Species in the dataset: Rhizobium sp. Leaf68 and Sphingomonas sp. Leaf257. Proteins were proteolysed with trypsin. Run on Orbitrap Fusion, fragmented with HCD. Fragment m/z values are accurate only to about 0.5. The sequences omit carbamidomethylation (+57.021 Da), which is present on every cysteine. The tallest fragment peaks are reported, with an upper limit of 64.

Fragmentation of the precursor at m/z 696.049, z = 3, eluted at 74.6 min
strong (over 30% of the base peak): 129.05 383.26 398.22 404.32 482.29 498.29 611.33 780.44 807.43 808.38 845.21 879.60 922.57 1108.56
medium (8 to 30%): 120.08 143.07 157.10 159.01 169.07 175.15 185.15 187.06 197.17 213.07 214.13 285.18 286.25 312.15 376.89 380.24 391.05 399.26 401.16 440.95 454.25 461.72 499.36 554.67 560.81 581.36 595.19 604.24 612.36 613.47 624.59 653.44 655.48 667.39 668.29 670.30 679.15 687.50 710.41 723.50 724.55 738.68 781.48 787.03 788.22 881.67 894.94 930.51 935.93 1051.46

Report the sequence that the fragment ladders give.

Precursor m/z 696.049 at 3+ works out to 2085.125 Da neutral mass.

y ladder as read from the C-terminus, with water plus a proton (19.018) as the base:
y1 175.15: +156.13 = R
y2 312.15: +137.00 = H
y3 383.26: +71.11 = A
y4 498.29: +115.03 = D
y5 611.33: +113.04 = L/I
y6 710.41: +99.08 = V
y7 807.43: +97.02 = P
y8 922.57: +115.14 = D
y9 1051.46: +128.89 = E
y10 1108.56: +57.10 = G
Gap between the last y ion and the whole peptide (MH+): 977.57 = a gap, left open

b series, read from the N-terminus, beginning at a proton (1.007):
b? 285.18: +284.17 = perhaps F + H, or H + M(+15.99), or K/Q + R (order unknown)
b? 398.22: +113.04 = L/I
b? 667.39: +269.17 = perhaps L/I + R (order unknown)
b? 780.44: +113.05 = L/I
b? 879.60: +99.16 = V

From b 879.60, y 1108.56 and the neutral mass: 98.98 = V

Together the steps give [gap 284.17]L[gap 269.17]LVVGEDPVLDAHR, with each open stretch written as its mass. Any L could be I.

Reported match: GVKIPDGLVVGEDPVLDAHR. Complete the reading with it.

284.17: GVK, 284.185 by calculation
269.17: PDG, 269.101 by calculation
The whole peptide comes to 2085.122 Da, against 2085.125 measured.

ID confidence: firm, 99%
Ions assigned: {"a(2)": 129.05, "b(3)(2+)": 143.07, "b(2) or y(1)-H2O": 157.10, "y(1)": 175.15, "b(3)": 285.18, "y(2)": 312.15, "b(4)-H2O": 380.24, "y(3)": 383.26, "b(8)(2+)": 391.05, "b(4)": 398.22, "b(4)+i": 399.26, "y(7)(2+)": 404.32, "y(8)(2+)": 461.72, "y(4)": 498.29, "y(4)+i": 499.36, "y(10)(2+)": 554.67, "y(11)(2+)": 604.24, "y(5)": 611.33, "y(5)+i": 612.36, "b(7)": 667.39, "y(6)": 710.41, "b(15)(2+)": 738.68, "b(8)": 780.44, "b(8)+i": 781.48, "y(7)": 807.43, "y(7)+i": 808.38, "y(16)(2+)": 845.21, "b(9)": 879.60, "y(8)": 922.57, "y(9)": 1051.46, "y(10)": 1108.56}